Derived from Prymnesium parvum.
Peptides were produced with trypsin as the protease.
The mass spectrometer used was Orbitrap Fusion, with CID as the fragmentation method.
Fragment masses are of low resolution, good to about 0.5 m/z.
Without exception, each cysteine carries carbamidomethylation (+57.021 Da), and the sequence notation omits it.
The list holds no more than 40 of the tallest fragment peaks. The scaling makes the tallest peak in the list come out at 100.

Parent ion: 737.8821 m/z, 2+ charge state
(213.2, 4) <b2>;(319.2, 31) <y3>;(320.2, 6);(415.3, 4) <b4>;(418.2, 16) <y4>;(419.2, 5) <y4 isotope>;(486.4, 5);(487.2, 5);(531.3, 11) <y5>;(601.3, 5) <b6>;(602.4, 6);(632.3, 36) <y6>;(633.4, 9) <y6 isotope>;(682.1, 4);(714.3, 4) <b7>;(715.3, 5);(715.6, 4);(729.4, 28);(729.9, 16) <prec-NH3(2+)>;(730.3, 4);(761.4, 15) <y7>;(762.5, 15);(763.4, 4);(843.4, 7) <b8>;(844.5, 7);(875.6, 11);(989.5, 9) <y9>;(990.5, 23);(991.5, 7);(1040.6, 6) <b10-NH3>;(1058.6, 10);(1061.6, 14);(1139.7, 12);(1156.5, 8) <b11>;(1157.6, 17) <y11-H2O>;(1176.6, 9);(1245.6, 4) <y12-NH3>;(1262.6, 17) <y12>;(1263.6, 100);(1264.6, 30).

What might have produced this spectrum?
VISDADLETLVGDK
Match confidence: 0.99

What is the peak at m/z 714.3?
m/z 714.3, ion b7, the first 7 residues (VISDADL), charge 1+.

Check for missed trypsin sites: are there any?
Missed sites: 0.